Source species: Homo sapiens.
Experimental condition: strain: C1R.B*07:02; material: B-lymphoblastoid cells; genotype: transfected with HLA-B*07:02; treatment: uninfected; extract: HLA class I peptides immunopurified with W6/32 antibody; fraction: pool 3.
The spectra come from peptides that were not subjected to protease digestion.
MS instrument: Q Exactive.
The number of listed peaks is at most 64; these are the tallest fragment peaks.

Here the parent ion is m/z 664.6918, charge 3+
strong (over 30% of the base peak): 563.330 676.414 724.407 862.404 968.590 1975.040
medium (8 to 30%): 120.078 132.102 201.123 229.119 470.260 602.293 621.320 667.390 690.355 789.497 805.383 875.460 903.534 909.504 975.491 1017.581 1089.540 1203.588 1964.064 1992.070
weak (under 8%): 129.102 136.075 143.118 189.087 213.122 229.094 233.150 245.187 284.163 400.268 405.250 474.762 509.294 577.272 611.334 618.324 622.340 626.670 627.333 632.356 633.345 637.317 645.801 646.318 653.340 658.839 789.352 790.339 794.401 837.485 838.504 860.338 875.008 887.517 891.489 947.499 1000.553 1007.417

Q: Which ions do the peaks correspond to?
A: 129.102: y1-H2O+; 136.075: immonium Y; 201.123: ID-CO internal; 229.094: NN internal; 229.119: ID internal; 400.268: y3+; 509.294: y8++; 563.330: y4+; 577.272: b4+; 602.293: b10++; 658.839: b11++; 676.414: y5+; 690.355: b5+; 789.497: y6+; 805.383: b6+; 862.404: b7+; 903.534: y7+; 947.499: a8+; 975.491: b8+; 1000.553: y8-NH3+; 1017.581: y8+; 1089.540: b9+; 1203.588: b10+; 1992.070: prec+

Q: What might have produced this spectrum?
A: ERQYIDGLNNLIYRPK
ID confidence: 99%

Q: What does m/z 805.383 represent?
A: Identity of m/z 805.383: b6+ - the first 6 residues (ERQYID), charge 1+.

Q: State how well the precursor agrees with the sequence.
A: Using the theoretical m/z of 664.6936, one obtains an error of -2.7 ppm.

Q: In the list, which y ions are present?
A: y3, y4, y5, y6, y7 and y8.

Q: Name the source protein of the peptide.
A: Beta-1,4-galactosyltransferase 6 (B4GALT6, Q9UBX8), residues 343 to 358.